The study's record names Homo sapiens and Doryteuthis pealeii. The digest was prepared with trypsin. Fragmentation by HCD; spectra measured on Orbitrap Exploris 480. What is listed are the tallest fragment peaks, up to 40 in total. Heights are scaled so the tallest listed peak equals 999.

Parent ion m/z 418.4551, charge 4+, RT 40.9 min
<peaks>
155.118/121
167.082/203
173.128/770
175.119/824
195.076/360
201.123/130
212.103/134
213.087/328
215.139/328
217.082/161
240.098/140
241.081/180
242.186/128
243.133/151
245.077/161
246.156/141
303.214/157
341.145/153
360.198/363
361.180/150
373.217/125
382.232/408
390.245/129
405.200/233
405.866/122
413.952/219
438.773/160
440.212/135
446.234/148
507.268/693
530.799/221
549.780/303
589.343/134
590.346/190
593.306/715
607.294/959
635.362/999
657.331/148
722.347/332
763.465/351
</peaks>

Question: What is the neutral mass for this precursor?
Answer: With 1.00728 as the proton mass, (m/z − 1.00728) × 4 = 1669.791 Da.

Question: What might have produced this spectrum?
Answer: {"QETVDC[+119.0041]LKKFNAR": 0.90}

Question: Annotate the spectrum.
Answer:
y_1+ +R	175.119
y_2+ +A	246.156
y_3+ +N	360.198
y_4+ +F	507.268
y_5+ +K	635.362
y_6++ +K	382.232
y_7++ +L	438.773
y_8++ +C[+119.0041]	549.780
y_9++ +D	607.294
y_9+++	405.200
b_2-H2O+	240.098
b_2-NH3+	241.081
b_3-H2O+	341.145
b_4-H2O+	440.212
precursor-H2O++++	413.952
internal TV-CO	173.128
internal TV	201.123
internal LK	242.186

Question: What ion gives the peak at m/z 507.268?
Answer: The peak at m/z 507.268 comes from y_4+, that is, the last 4 residues (FNAR), charge 1+.

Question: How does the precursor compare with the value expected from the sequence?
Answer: Against the calculated m/z of 418.4552, the error is -0.2 ppm.